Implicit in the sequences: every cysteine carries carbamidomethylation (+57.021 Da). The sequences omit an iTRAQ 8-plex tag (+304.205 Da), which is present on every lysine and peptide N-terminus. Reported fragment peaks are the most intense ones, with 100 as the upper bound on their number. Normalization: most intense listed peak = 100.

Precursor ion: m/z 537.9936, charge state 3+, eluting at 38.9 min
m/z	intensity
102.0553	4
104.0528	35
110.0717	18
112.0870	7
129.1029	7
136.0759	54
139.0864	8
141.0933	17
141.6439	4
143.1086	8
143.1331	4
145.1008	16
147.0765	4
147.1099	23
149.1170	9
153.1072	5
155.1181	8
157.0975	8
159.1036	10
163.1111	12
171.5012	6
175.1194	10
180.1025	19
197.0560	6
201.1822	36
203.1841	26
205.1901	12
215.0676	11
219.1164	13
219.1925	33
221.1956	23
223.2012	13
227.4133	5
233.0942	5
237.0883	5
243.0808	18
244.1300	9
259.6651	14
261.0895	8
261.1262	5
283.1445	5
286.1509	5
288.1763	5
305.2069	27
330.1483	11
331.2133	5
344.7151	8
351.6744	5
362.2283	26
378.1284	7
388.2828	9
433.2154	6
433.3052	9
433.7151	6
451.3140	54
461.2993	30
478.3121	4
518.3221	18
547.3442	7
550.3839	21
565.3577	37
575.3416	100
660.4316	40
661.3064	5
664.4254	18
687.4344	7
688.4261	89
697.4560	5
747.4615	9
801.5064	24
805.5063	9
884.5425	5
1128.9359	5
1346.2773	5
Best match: GVGGIIM[Oxidation]VNK (high)
Chemical formula: C57[13C]14H126N18[15N]2O19S
Theoretical neutral mass: 1610.9639 Da
Share of listed intensity explained: 43%
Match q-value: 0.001
Neutral mass: 1610.959 Da
Marked peaks: 104.0528 (imm M), 362.2283 (b1), 433.3052 (a2), 451.3140 (y1), 461.2993 (b2), 518.3221 (b3), 547.3442 (y2-H2O), 565.3577 (y2), 575.3416 (b4), 660.4316 (a5), 664.4254 (y3), 688.4261 (b5), 747.4615 (y4-CH4SO), 801.5064 (b6), 884.5425 (b7-CH4SO)

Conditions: Organism(s): Capra hircus. Experimental condition: strain: Anhui white goat; material: ovary; itraq mix: prepubertal and pubertal ovaries. Peptides were produced with trypsin as the protease. Mass spectrometer: Q Exactive HF.